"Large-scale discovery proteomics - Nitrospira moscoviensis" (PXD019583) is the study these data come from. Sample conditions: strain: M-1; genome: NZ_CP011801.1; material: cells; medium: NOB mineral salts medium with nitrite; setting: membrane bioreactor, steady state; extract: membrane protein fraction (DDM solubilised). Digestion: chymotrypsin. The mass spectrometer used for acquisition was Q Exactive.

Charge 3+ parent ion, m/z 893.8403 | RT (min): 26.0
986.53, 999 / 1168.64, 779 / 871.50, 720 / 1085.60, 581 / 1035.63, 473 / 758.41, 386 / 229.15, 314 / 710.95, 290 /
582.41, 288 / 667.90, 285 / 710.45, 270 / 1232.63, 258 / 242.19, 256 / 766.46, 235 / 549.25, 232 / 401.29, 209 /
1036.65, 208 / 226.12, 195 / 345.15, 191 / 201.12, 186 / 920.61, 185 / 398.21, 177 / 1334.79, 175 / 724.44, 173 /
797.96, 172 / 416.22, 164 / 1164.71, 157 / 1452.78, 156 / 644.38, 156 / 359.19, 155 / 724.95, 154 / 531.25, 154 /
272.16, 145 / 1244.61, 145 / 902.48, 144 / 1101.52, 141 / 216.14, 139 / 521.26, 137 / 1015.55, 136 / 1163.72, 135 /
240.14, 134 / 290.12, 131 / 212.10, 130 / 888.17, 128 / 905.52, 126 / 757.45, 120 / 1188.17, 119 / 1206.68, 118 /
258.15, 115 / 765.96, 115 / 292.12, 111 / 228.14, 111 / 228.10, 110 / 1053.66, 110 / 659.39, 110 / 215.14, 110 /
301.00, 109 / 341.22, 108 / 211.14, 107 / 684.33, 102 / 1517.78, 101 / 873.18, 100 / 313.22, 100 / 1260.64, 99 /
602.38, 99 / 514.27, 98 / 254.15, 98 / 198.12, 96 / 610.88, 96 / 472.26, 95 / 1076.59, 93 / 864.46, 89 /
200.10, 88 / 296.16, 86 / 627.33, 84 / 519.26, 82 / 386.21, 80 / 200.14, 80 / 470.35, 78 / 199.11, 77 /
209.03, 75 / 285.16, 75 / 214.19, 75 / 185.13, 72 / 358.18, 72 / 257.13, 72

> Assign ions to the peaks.
185.13 = internal-AL; 198.12 = internal-PQ-CO; 200.14 = internal-KA; 214.19 = a2; 226.12 = internal-PQ; 228.14 = internal-NI; 242.19 = b2; 285.16 = internal-GNI; 313.22 = b3; 401.29 = y3; 582.41 = b5; 602.38 = b11-NH3 2+; 610.88 = b11 2+; 644.38 = y5; 659.39 = b12-NH3 2+; 667.90 = b12 2+; 724.44 = b13 2+; 758.41 = y6; 797.96 = b14 2+; 871.50 = y7; 888.17 = precursor-NH3 3+; 920.61 = b8; 986.53 = y8; 1035.63 = b9; 1085.60 = y9; 1163.72 = b10; 1168.64 = y10-CH4SO; 1232.63 = y10; 1334.79 = b12; 1452.78 = y13-CH4SO

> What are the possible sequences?
IKALRPQIDKGNIM(ox)VDLNNERLL (99%)